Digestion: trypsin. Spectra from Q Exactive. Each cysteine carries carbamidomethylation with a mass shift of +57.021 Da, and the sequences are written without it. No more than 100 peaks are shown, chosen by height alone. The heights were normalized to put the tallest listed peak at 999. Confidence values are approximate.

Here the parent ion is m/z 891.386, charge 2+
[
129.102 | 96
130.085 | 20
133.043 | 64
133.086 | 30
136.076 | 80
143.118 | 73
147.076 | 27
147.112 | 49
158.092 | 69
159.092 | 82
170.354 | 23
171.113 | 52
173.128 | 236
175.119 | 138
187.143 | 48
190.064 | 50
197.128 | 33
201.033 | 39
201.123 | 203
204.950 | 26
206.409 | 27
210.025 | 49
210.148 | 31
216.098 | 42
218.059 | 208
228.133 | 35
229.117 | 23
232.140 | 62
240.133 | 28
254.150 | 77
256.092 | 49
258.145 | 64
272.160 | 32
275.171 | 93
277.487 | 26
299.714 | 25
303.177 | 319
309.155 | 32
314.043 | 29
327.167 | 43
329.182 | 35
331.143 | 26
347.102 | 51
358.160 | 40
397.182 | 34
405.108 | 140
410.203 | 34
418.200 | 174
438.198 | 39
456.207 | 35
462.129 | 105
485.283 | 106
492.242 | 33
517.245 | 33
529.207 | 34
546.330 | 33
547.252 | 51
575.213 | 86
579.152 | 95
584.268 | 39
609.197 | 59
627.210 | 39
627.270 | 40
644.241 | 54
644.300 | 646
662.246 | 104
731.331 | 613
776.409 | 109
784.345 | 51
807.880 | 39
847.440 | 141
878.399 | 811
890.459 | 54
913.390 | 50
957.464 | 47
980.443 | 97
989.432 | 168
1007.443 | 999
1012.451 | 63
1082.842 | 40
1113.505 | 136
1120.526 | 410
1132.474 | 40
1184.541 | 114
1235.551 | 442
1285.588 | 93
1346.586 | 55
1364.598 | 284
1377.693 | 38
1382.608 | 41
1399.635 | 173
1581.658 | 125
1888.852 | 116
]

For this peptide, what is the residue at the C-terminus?
Residue: arginine (R).

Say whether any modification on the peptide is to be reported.
No modifications to list.

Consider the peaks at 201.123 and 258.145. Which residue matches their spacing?
Gap of 57.022 observed, consistent with residue mass 57.021 for glycine (G).

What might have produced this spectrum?
- SLGCEDIEFSPEDAGR [99%]

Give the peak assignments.
133.043 C(cam) immonium
143.118 LG-CO internal
158.092 y1-NH3
171.113 LG internal
173.128 a2
175.119 y1
190.064 GC-CO internal
201.123 b2
218.059 GC internal
229.117 DI internal
232.140 y2
240.133 b3-H2O
258.145 b3
303.177 y3
331.143 LGC internal
347.102 GCE internal
358.160 EDI internal
405.108 CED internal
418.200 y4
462.129 GCED internal
529.207 b5-H2O
547.252 y5
627.270 y6-NH3
644.300 y6
662.246 b6
731.331 y7
878.399 y8
989.432 y9-H2O
1007.443 y9
1120.526 y10
1235.551 y11
1346.586 y12-H2O
1364.598 y12
1581.658 y14

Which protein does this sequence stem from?
2-isopropylmalate synthase (LOC112280084, A0A2K1KVI3, Physcomitrium patens), residues 233 to 248; number of other genes with the same peptide: 1.

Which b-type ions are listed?
b2, b3 and b6.

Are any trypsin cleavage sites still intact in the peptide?
None were missed.